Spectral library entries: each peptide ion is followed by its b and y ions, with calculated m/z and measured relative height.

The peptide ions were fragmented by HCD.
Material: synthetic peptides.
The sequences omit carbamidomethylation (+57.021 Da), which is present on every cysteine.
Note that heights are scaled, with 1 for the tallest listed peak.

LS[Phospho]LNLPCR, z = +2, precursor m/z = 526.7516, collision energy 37
(432.202,1.00) [y_3]
(659.329,0.47) [y_5]
(545.286,0.31) [y_4]
(175.119,0.25) [y_1]
(772.413,0.13) [y_6]
(335.150,0.09) [y_2]
(281.090,0.03) [b_2]

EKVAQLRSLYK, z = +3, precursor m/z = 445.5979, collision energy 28
(539.324,1.00) [y_9++]
(489.790,0.62) [y_8++]
(147.113,0.21) [y_1]
(454.272,0.14) [y_7++]
(310.176,0.07) [y_2]
(594.840,0.07) [b_10++]
(603.372,0.05) [y_10++]
(669.393,0.05) [b_6]
(779.477,0.05) [y_6]
(978.573,0.05) [y_8]
(390.242,0.04) [y_6++]
(907.536,0.04) [y_7]
(357.213,0.01) [b_3]
(510.292,0.01) [y_4]
(666.393,0.01) [y_5]

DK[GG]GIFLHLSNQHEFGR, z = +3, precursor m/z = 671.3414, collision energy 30
(827.926,1.00) [y_14++]
(612.797,0.50) [y_10++]
(742.873,0.44) [y_12++]
(974.444,0.38) [y_8]
(1087.528,0.26) [y_9]
(645.310,0.19) [y_5]
(669.339,0.16) [y_11++]
(799.415,0.16) [y_13++]
(379.209,0.14) [y_3]
(508.251,0.14) [y_4]
(544.268,0.14) [y_9++]
(358.172,0.13) [b_2]
(1224.587,0.12) [y_10]
(887.412,0.10) [y_7]
(175.119,0.06) [y_1]
(232.140,0.06) [y_2]
(415.194,0.06) [b_3]
(487.726,0.06) [y_8++]
(528.278,0.06) [b_4]
(675.346,0.06) [b_5]
(788.430,0.06) [b_6]
(323.159,0.05) [y_5++]
(773.369,0.05) [y_6]
(463.248,0.04) [b_7++]
(444.210,0.03) [y_7++]
(925.489,0.03) [b_7]
(1337.671,0.02) [y_11]
(563.306,0.01) [b_9++]

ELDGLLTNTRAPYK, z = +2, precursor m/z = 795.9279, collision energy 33
(950.505,1.00) [y_8]
(1063.589,0.91) [y_9]
(617.351,0.34) [y_11++]
(849.458,0.34) [y_7]
(415.182,0.26) [b_4]
(1348.722,0.24) [y_12]
(407.229,0.21) [y_3]
(674.865,0.19) [y_12++]
(1233.695,0.19) [y_11]
(528.266,0.16) [b_5]
(735.415,0.15) [y_6]
(147.113,0.12) [y_1]
(243.134,0.11) [b_2]
(532.298,0.11) [y_9++]
(478.266,0.10) [y_4]
(634.367,0.09) [y_5]
(1176.674,0.09) [y_10]
(1184.627,0.09) [b_11]
(310.176,0.06) [y_2]
(731.407,0.06) [y_13++]
(1113.590,0.06) [b_10]
(588.840,0.05) [y_10++]
(358.161,0.04) [b_3]
(475.756,0.04) [y_8++]
(641.350,0.04) [b_6]
(1444.743,0.04) [b_13]
(742.398,0.02) [b_7]

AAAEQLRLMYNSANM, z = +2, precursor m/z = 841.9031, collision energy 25
(984.530,1.00) [b_9]
(264.101,0.90) [y_2]
(1147.593,0.59) [b_10]
(1419.705,0.51) [b_13]
(674.838,0.37) [b_12++]
(1261.636,0.33) [b_11]
(740.405,0.30) [b_7]
(853.489,0.30) [b_8]
(631.322,0.22) [b_11++]
(699.277,0.21) [y_6]
(1348.668,0.20) [b_12]
(767.378,0.19) [b_14++]
(536.213,0.14) [y_5]
(422.170,0.13) [y_4]
(1099.502,0.13) [y_9]
(335.138,0.12) [y_3]
(574.300,0.11) [b_10++]
(584.304,0.11) [b_6]
(214.119,0.10) [b_3]
(143.081,0.09) [b_2]
(343.161,0.08) [b_4]
(471.220,0.07) [b_5]
(1340.645,0.07) [y_11]
(150.058,0.06) [y_1]
(492.768,0.06) [b_9++]
(1212.586,0.06) [y_10]
(830.317,0.05) [y_7]
(427.248,0.03) [b_8++]
(943.401,0.03) [y_8]
(735.347,0.02) [y_12++]

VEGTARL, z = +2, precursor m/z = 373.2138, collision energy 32
(517.309,1.00) [y_5]
(646.352,0.64) [y_6]
(229.118,0.11) [b_2]
(359.240,0.06) [y_3]
(132.102,0.05) [y_1]
(460.288,0.04) [y_4]
(288.203,0.03) [y_2]
(614.326,0.02) [b_6]

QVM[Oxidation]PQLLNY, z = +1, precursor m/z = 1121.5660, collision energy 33
(747.404,1.00) [y_6]
(375.170,0.85) [b_3]
(472.222,0.44) [b_4]
(228.134,0.40) [b_2]
(713.365,0.31) [b_6]
(296.124,0.23) [y_2]
(600.281,0.23) [b_5]
(826.449,0.15) [b_7]
(522.292,0.10) [y_4]
(650.351,0.06) [y_5]
(409.208,0.04) [y_3]
(940.492,0.04) [b_8]

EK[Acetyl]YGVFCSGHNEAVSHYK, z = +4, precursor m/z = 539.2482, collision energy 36
(694.804,1.00) [y_12++]
(534.267,0.87) [y_4]
(614.789,0.86) [y_11++]
(768.338,0.77) [y_13++]
(310.176,0.75) [y_2]
(147.113,0.69) [y_1]
(300.155,0.65) [b_2]
(947.458,0.54) [y_8]
(704.373,0.45) [y_6]
(833.415,0.45) [y_7]
(619.309,0.44) [b_5]
(447.235,0.42) [y_3]
(542.762,0.38) [y_9++]
(520.240,0.37) [b_4]
(633.336,0.35) [y_5]
(1228.571,0.13) [y_11]
(571.273,0.12) [y_10++]

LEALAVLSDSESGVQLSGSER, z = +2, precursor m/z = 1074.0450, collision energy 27
(1437.645,1.00) [y_14]
(1550.729,0.85) [y_15]
(597.361,0.77) [b_6]
(314.171,0.56) [b_3]
(776.390,0.47) [y_7]
(498.292,0.46) [b_5]
(535.247,0.45) [y_5]
(1019.512,0.41) [y_10]
(1235.586,0.39) [y_12]
(1350.613,0.37) [y_13]
(1649.798,0.32) [y_16]
(648.331,0.29) [y_6]
(448.215,0.27) [y_4]
(932.480,0.27) [y_9]
(710.445,0.26) [b_7]
(427.255,0.19) [b_4]
(1720.835,0.19) [y_17]
(243.134,0.18) [b_2]
(1148.554,0.17) [y_11]
(175.119,0.09) [y_1]
(875.458,0.09) [y_8]
(797.477,0.06) [b_8]
(912.504,0.05) [b_9]
(1371.700,0.05) [b_14]
(304.162,0.04) [y_2]
(391.194,0.04) [y_3]
(999.536,0.04) [b_10]
(1128.578,0.04) [b_11]
(825.402,0.03) [y_16++]
(860.921,0.03) [y_17++]
(1215.610,0.03) [b_12]
(1272.632,0.03) [b_13]
(1499.759,0.03) [b_15]
(775.868,0.02) [y_15++]
(917.463,0.02) [y_18++]
(1612.843,0.02) [b_16]
(1833.919,0.02) [y_18]
(1017.503,0.01) [y_20++]

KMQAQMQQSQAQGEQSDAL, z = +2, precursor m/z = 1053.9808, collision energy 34
(718.337,1.00) [b_6]
(587.297,0.92) [b_5]
(846.396,0.81) [b_7]
(974.455,0.69) [b_8]
(203.139,0.59) [y_2]
(847.379,0.49) [y_8]
(459.238,0.43) [b_4]
(533.257,0.43) [y_5]
(1189.545,0.42) [b_10]
(1260.582,0.41) [b_11]
(719.321,0.37) [y_7]
(1061.487,0.35) [b_9]
(630.795,0.29) [b_11++]
(260.143,0.27) [b_2]
(1261.566,0.24) [y_12]
(405.198,0.19) [y_4]
(723.335,0.18) [b_13++]
(132.102,0.15) [y_1]
(531.247,0.12) [b_9++]
(1388.641,0.12) [b_12]
(918.416,0.11) [y_9]
(595.276,0.10) [b_10++]
(1133.507,0.08) [y_11]
(318.166,0.07) [y_3]
(662.299,0.07) [y_6]
(694.824,0.06) [b_12++]
(895.401,0.06) [b_16++]
(988.433,0.06) [b_18++]
(787.856,0.05) [b_14++]
(1046.475,0.03) [y_10]

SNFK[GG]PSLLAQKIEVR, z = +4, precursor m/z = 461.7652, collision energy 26
(627.382,1.00) [y_11++]
(478.798,0.47) [y_8++]
(422.256,0.36) [y_7++]
(418.591,0.35) [y_11+++]
(578.856,0.25) [y_10++]
(202.082,0.23) [b_2]
(548.326,0.21) [y_13+++]
(535.340,0.17) [y_9++]
(296.148,0.15) [b_4++]
(349.151,0.12) [b_3]
(644.409,0.12) [y_5]
(516.314,0.11) [y_4]
(274.187,0.10) [y_2]
(499.303,0.10) [y_12+++]
(591.289,0.09) [b_4]
(403.230,0.06) [y_3]
(843.505,0.06) [y_7]
(772.468,0.05) [y_6]
(319.534,0.04) [y_8+++]
(386.737,0.04) [y_6++]
(888.457,0.04) [b_7]
(322.708,0.03) [y_5++]
(956.589,0.03) [y_8]
(175.119,0.02) [y_1]
(586.340,0.02) [y_14+++]
(775.373,0.02) [b_6]
(344.674,0.01) [b_5++]
(444.732,0.01) [b_7++]
(748.451,0.01) [y_12++]